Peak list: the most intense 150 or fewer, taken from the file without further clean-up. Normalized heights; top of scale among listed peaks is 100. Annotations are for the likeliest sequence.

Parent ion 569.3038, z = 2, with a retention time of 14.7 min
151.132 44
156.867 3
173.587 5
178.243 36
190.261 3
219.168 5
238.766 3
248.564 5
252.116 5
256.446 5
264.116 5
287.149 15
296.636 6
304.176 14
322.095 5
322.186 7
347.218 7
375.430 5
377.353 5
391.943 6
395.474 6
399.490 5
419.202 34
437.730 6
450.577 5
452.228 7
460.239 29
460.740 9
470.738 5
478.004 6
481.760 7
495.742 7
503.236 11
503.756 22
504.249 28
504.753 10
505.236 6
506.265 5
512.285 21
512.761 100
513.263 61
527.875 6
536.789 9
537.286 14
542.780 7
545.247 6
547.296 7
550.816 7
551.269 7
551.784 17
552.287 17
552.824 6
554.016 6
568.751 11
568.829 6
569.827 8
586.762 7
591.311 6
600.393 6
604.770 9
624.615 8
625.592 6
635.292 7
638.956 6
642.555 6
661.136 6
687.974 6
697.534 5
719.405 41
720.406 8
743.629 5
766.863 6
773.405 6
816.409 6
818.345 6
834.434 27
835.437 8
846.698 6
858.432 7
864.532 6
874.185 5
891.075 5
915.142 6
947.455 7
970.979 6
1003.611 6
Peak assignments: b2-17 287.149; b2 304.176; b3 419.202; b7^2 460.239; b7^2 M+1 460.740; b8^2 503.756; b4 547.296; y5 591.311; y6 719.405; y6 M+1 720.406; b6-17 773.405; y7-18 816.409; y7 834.434; y7 M+1 835.437
Best hit: FRDKSRESL
Conf.: 0.99
Competing matches: none
Mods: none
Chemical formula: C48H80N16O16
Share of listed intensity explained: 24%
Backbone bonds with an ion: 5 of 8
From protein: Transcription factor 7-like 2 (TCF7L2, Q9NQB0)
Protein positions: 75-83
Organism: Homo sapiens
Residues whose order the peaks leave open: F1-R2, S5-E7

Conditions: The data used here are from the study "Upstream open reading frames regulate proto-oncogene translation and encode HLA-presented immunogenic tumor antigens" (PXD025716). In terms of species, the sample is from Homo sapiens. Data were acquired on peptides that had not been treated with a protease. Peptides were fragmented with CID.